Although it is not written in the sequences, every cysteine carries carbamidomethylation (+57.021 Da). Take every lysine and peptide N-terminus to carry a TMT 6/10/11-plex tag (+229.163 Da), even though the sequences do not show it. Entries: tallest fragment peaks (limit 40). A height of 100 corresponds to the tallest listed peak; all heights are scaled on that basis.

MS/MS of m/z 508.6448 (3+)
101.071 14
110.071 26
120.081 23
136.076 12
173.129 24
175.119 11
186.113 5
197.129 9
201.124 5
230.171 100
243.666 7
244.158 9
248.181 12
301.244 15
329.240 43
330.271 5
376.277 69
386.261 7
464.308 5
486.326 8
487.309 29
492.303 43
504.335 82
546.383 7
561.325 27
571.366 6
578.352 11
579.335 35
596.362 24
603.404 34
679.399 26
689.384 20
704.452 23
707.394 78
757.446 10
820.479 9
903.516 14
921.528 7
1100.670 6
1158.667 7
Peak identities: 376.277 is y1, 504.335 is y2, 603.404 is y3, 704.452 is y4, 329.240 is b1, 492.303 is b2, 579.335 is b3, 707.394 is b4, 820.479 is b5, 921.528 is b6, 486.326 is y2-H2O, 487.309 is y2-NH3, 244.158 is y2-NH3 2+, 561.325 is b3-H2O, 689.384 is b4-H2O, 903.516 is b6-H2O, 301.244 is a1, 464.308 is a2, 679.399 is a4, 173.129 is int. TV-CO, 201.124 is int. TV, 101.071 is imm Q, 136.076 is imm Y, 230.171 is intact tag
ID: VYSQITVQK
Probability: 99%
Alternative assignments: none
Mods: only the fixed ones; Theoretical neutral mass: 1522.9125 Da; Matched intensity: 81%; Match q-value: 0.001; Source protein: Epidermal growth factor receptor kinase substrate 8 (EPS8, Q12929); Location: 773-781

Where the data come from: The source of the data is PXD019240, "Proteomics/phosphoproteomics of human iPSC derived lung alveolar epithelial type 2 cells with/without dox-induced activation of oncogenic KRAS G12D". This sample is of Homo sapiens origin. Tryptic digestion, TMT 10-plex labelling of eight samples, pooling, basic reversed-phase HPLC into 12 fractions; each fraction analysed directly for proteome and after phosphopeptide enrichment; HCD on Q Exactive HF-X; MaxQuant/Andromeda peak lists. Experimental condition: strain: iPSC line with NKX2-1 GFP and SFTPC tdTomato reporters; material: iPSC-derived alveolar epithelial type 2 cells; genotype: doxycycline-inducible KRAS G12D in AAVS1; extract: whole proteome; tmt mix: doxycycline vs vehicle. For digestion, trypsin was used. Tandem mass spectra were obtained on Q Exactive HF-X. Note that fragments of known charge are reported as if singly charged.